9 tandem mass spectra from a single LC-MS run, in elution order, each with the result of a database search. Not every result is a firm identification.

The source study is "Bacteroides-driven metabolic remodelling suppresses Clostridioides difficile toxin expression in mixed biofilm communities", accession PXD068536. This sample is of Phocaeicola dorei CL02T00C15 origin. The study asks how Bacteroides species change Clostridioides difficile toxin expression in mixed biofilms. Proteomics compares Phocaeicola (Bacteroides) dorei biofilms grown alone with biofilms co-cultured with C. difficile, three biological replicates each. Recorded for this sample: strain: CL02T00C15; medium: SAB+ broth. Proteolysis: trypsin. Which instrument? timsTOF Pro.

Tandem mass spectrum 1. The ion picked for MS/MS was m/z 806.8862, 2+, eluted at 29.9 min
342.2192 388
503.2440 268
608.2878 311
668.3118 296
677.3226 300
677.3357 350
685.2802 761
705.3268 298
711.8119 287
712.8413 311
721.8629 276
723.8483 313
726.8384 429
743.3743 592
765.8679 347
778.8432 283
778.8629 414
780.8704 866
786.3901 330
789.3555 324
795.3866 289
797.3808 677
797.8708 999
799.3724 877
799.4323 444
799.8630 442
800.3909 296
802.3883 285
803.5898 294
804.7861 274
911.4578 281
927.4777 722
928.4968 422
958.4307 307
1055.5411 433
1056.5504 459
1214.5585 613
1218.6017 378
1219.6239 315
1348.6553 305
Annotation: nothing assigned
Putative IDs: no confident match

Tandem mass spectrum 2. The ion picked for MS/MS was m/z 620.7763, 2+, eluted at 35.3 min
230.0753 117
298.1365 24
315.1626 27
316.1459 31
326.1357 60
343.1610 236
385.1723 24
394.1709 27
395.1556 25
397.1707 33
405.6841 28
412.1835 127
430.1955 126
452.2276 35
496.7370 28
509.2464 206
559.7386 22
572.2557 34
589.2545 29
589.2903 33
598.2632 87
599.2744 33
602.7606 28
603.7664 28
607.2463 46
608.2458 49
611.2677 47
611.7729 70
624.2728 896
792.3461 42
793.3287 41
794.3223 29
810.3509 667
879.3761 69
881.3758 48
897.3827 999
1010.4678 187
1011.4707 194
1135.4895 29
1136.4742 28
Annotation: nothing assigned
Putative IDs: unidentified

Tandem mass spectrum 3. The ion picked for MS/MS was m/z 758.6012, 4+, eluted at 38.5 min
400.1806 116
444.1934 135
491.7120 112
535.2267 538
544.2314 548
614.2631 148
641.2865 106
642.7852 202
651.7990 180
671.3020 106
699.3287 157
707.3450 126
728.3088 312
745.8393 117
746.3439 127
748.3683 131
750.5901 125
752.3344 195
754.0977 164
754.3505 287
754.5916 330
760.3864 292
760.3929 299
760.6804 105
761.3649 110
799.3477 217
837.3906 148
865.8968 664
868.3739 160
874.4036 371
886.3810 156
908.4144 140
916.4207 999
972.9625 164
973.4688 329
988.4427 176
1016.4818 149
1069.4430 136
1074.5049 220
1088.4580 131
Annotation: nothing assigned
Putative IDs: unassigned

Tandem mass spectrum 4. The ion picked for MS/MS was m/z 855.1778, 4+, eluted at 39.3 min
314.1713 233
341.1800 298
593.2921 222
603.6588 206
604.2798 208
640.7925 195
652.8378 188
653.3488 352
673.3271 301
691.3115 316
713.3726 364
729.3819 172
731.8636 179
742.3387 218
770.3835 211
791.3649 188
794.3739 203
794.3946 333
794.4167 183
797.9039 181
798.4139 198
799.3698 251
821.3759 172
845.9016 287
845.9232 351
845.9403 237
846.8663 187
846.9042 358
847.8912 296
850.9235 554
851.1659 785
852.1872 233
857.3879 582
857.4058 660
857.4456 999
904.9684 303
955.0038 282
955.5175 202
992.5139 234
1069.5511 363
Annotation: nothing assigned
Putative IDs: unidentified

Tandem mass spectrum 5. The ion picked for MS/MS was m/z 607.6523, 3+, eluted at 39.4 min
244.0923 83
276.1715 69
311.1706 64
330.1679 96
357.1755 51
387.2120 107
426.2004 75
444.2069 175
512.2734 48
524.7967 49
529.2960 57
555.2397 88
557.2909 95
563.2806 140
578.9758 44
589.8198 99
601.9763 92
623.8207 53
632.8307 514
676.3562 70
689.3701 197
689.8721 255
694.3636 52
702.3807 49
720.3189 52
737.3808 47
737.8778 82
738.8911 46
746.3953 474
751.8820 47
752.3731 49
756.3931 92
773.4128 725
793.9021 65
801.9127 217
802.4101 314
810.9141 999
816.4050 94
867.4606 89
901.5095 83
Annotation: nothing assigned
Putative IDs: unknown

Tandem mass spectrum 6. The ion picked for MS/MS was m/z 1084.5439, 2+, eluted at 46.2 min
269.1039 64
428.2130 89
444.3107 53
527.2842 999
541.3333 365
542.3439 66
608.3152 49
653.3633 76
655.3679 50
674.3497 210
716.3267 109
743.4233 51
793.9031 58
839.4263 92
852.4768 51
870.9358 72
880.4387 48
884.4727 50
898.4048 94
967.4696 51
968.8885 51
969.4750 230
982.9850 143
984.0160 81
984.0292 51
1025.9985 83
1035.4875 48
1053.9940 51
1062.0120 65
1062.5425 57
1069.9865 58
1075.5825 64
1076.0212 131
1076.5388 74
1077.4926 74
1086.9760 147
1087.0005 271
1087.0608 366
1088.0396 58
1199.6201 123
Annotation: nothing assigned
Putative IDs: unidentified

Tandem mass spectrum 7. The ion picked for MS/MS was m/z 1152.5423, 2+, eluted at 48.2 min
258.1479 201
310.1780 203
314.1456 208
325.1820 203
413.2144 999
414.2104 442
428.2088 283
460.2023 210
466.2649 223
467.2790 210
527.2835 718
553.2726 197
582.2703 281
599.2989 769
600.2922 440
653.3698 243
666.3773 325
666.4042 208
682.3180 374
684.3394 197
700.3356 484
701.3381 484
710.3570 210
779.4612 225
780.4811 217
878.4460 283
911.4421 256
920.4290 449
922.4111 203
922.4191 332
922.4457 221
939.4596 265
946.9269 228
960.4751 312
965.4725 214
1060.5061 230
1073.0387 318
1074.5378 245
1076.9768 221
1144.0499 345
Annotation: y_4 = 553.27 | y_7 = 939.46 | b_10 = 920.43 | y_7-NH3 = 922.45 | precursor-NH3++ = 1144.05
Putative IDs: {"SSMNALSTGASNPFERTQFMK": "35%", "none of these": "65%"}

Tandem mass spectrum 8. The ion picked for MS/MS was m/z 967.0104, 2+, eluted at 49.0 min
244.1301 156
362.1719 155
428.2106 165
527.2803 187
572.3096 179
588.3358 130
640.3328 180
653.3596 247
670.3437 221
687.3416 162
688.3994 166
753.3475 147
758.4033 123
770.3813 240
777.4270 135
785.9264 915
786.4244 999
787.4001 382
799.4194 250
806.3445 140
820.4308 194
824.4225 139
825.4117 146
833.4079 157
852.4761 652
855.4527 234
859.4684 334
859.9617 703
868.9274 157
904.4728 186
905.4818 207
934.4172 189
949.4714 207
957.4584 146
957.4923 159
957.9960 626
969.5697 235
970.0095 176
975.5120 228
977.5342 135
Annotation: nothing assigned
Putative IDs: unidentified
Some peaks fit a peptide that may have been co-isolated: VDFPLNTGLASENLNLSK (2+), giving b_3 = 362.17 | b_5 = 572.31 | y_6 = 688.40 | b_7 = 787.40 | y_8 = 904.47 | y_9 = 975.51

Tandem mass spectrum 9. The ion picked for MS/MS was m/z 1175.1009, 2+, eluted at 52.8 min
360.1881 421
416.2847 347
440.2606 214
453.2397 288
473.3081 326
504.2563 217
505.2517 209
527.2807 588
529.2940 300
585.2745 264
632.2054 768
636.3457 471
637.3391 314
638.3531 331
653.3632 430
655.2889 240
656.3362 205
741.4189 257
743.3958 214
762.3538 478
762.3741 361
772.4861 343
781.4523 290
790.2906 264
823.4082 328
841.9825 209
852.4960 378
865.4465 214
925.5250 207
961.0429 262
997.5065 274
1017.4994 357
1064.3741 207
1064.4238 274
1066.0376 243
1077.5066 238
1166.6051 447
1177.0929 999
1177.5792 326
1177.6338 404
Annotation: nothing assigned
Putative IDs: unknown